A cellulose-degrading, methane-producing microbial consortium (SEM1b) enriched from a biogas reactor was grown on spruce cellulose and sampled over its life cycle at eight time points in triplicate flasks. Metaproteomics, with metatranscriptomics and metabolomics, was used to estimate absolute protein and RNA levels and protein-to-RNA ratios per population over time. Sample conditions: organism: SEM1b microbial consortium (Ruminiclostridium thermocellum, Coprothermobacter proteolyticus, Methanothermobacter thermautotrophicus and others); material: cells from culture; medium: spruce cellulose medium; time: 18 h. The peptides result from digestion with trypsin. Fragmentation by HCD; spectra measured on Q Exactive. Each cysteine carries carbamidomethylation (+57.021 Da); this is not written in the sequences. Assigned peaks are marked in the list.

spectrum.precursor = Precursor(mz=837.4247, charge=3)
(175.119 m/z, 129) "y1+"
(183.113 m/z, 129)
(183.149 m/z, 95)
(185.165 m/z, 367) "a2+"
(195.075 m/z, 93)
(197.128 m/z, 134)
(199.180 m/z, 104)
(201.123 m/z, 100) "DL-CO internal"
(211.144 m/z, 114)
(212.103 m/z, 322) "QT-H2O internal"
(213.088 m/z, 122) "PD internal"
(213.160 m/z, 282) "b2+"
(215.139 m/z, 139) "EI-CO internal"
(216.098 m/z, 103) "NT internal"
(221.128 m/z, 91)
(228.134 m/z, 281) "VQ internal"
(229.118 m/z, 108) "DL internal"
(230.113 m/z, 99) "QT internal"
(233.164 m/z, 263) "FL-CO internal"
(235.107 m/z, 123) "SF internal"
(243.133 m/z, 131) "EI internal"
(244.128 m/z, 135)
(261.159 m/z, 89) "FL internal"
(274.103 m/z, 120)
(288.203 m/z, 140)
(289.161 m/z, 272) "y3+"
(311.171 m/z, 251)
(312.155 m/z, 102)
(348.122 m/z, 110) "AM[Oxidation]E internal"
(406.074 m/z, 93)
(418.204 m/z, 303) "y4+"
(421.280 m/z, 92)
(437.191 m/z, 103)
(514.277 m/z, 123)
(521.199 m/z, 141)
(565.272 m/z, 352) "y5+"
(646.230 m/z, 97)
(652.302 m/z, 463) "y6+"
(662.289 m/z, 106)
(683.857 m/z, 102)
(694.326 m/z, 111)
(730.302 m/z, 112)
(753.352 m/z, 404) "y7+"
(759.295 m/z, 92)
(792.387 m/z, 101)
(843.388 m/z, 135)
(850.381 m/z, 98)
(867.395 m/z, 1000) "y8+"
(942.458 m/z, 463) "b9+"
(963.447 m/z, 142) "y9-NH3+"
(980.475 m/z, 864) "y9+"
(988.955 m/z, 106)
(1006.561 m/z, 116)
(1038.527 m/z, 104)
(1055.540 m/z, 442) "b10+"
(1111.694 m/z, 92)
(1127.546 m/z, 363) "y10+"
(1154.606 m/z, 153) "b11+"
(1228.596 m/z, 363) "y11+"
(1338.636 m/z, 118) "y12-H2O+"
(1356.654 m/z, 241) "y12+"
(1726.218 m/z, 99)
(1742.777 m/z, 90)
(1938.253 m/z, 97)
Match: VLGPDLAM[Oxidation]EIVQTFLNTSFEGGR (confidence 0.99)
Modifications: oxidation on M8
Elemental formula: C111H176N28O36S
Monoisotopic mass: 2509.2523 Da
Precursor error: -0.0 ppm
Cleavages seen: 14 of 22
Protein match: Ribose 5-phosphate isomerase B (rpiB, B5Y8G5)
Residues: 109-131
Organism: Coprothermobacter proteolyticus
Precursor neutral mass: 2509.252 Da
Stretches of unproven order: V1-L2, G3-E9